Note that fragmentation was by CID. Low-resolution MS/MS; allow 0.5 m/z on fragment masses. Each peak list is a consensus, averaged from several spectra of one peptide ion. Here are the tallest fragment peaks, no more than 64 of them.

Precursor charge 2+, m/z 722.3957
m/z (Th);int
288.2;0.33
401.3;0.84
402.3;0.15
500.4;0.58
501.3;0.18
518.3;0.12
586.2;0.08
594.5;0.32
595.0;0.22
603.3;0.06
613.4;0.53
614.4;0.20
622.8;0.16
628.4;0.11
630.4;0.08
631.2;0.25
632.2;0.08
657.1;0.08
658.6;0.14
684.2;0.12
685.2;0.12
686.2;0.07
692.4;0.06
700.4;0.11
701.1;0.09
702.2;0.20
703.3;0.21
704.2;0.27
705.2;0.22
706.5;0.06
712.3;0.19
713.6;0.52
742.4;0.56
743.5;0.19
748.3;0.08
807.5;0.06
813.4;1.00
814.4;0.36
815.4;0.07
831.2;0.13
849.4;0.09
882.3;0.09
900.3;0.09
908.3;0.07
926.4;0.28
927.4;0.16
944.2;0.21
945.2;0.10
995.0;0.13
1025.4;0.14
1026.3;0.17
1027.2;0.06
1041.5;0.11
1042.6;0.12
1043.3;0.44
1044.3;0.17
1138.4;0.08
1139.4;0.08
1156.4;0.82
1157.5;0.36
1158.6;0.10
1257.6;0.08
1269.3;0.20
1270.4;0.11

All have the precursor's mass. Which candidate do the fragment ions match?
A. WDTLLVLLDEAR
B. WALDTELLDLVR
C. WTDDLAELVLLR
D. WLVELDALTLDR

Which one? C, WTDDLAELVLLR.

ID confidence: 99%
Ion assignments: 288.2 [y2], 401.3 [y3], 402.3 [y3 isotope], 500.4 [y4], 501.3 [y4 isotope], 518.3 [b4], 603.3 [a5], 613.4 [y5], 614.4 [y5 isotope], 631.2 [b5], 632.2 [b5 isotope], 684.2 [b6-H2O], 702.2 [b6], 713.6 [p-H2O^2], 742.4 [y6], 743.5 [y6 isotope], 813.4 [y7], 814.4 [y7 isotope], 831.2 [b7], 908.3 [y8-H2O], 926.4 [y8 or b8-H2O], 944.2 [b8], 945.2 [b8 isotope], 1025.4 [b9-H2O], 1041.5 [y9], 1043.3 [b9], 1044.3 [b9 isotope], 1156.4 [y10 or b10], 1257.6 [y11]